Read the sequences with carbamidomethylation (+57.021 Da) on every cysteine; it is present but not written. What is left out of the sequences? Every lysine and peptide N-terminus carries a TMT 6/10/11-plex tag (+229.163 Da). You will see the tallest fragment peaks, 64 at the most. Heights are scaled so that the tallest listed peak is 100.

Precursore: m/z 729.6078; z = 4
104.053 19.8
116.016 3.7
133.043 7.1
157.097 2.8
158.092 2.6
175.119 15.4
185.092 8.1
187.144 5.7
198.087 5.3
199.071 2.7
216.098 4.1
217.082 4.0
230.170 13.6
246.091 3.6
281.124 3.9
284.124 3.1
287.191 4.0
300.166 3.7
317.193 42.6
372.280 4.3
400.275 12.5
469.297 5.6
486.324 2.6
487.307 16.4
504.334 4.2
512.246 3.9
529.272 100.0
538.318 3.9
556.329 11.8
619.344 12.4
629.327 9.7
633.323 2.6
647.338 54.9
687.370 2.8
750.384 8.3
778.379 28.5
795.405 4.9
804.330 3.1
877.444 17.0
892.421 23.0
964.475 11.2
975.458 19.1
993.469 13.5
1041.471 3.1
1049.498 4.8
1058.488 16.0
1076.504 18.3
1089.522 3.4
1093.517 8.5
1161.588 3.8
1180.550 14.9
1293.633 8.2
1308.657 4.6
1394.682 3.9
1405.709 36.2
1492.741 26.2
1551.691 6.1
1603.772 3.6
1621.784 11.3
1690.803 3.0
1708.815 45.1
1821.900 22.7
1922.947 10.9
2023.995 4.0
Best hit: GISCMNTTLSESPFKCDPDAAR - high, 99%
PTMs: only the fixed ones | Chemical formula: C116[13C]8H201N31[15N]2O41S3 | Monoisotopic mass: 2914.4029 Da | Explained intensity: 84% | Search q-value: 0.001
Peaks accounted for:
175.119 y1+
317.193 y3+
529.272 y5+
804.330 y7+
1161.588 y8+
1308.657 y9+
1405.709 y10+
1492.741 y11+
1621.784 y12+
1708.815 y13+
1821.900 y14+
1922.947 y15+
2023.995 y16+
287.191 b1+
400.275 b2+
487.307 b3+
647.338 b4+
778.379 b5+
892.421 b6+
993.469 b7+
158.092 y1-NH3+
300.166 y3-NH3+
512.246 y5-NH3+
1603.772 y12-H2O+
1690.803 y13-H2O+
469.297 b3-H2O+
629.327 b4-H2O+
975.458 b7-H2O+
1076.504 b8-H2O+
372.280 a2+
619.344 a4+
750.384 a5+
157.097 internal SP-CO
185.092 internal SP
198.087 internal NT-H2O
199.071 internal SE-H2O
216.098 internal NT
217.082 internal SE
246.091 internal MN
284.124 internal PDA
633.323 internal KCD
877.444 internal PFKCD
104.053 Imm-M
133.043 Imm-C(cam)
230.170 cleaved tag

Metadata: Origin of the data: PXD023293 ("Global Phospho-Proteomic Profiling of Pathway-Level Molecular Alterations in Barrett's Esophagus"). The analysed material came from Homo sapiens. The sample: material: esophageal biopsy; multiplexed: Barrett's esophagus, paired adjacent normal and non-Barrett's control biopsies. Proteins were subjected to digestion with trypsin. The mass spectrometer was Q Exactive HF-X. Charge deconvolution was applied to those fragments whose charge was readable.